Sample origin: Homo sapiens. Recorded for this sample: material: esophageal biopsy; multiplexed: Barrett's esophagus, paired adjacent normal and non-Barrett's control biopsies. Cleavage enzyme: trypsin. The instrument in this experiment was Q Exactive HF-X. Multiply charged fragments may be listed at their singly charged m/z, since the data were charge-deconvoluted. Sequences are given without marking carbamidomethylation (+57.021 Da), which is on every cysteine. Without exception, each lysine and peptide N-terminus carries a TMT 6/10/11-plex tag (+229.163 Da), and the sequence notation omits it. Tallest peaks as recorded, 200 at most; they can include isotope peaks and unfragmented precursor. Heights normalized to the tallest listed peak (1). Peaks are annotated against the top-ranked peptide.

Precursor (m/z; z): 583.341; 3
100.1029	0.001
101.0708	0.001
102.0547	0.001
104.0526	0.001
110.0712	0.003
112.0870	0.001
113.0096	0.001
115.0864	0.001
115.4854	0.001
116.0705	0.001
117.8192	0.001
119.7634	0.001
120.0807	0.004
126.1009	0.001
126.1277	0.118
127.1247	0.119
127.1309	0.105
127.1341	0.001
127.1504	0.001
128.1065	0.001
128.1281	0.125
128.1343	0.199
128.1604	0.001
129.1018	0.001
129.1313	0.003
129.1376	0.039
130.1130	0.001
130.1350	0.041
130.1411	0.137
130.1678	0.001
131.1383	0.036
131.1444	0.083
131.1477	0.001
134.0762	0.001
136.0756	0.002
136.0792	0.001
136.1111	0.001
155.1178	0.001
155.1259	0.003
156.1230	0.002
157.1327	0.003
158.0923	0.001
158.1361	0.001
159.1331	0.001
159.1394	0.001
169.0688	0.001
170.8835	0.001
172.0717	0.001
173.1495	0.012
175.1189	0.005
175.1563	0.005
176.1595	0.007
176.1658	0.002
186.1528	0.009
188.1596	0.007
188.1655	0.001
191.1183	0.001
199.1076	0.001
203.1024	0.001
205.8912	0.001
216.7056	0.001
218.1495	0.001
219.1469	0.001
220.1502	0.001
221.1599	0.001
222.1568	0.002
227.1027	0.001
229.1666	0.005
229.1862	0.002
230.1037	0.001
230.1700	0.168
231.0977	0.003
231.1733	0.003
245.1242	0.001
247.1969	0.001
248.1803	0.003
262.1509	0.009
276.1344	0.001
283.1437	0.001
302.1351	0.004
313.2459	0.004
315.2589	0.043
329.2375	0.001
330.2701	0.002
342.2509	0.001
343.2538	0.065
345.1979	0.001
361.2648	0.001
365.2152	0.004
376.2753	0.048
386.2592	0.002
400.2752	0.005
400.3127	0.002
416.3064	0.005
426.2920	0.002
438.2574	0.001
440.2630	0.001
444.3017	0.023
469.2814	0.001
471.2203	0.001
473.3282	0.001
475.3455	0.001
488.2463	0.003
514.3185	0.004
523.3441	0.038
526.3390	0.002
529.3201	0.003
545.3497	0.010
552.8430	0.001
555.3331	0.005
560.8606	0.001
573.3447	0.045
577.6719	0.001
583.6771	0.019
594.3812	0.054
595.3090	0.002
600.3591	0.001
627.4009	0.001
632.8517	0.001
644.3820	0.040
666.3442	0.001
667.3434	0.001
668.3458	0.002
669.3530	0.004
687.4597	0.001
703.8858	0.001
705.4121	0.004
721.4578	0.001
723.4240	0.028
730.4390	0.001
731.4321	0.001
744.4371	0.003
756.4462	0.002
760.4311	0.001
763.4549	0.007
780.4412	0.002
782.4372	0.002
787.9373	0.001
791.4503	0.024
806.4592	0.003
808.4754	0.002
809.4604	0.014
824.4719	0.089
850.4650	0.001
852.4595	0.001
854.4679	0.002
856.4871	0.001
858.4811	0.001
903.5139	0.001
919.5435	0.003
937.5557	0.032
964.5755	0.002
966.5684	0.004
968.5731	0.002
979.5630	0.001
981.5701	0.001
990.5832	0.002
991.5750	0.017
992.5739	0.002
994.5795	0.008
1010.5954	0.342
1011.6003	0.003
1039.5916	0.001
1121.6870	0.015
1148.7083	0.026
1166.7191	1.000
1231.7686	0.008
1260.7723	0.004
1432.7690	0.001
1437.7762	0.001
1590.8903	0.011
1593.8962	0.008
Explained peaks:
175.12 y(1) +R
262.15 y(2) +S
488.25 y(4) +PE
343.25 b(1) +L
400.28 b(2) +G
514.32 b(3) +N
627.40 b(4) +I
756.45 b(5) +E
903.51 b(6) +F
1260.77 b(7) +K
158.09 y(1)-NH3
245.12 y(2)-NH3
471.22 y(4)-NH3
315.26 a(1)
577.67 precursor-NH3³⁺
102.05 Imm-E
112.09 Imm-R-NH3
120.08 Imm-F
230.17 tag ion
126.13 tag reporter
127.12 tag reporter
127.13 tag reporter
127.13 tag reporter
128.13 tag reporter
128.13 tag reporter
129.13 tag reporter
129.14 tag reporter
130.14 tag reporter
130.14 tag reporter
131.14 tag reporter
131.14 tag reporter
131.15 tag reporter
231.17 tag ion 13C
Candidate sequences: {"LGNIEFKPESR": 0.60, "none of these": 0.40}
Measured neutral mass: 1747.001 Da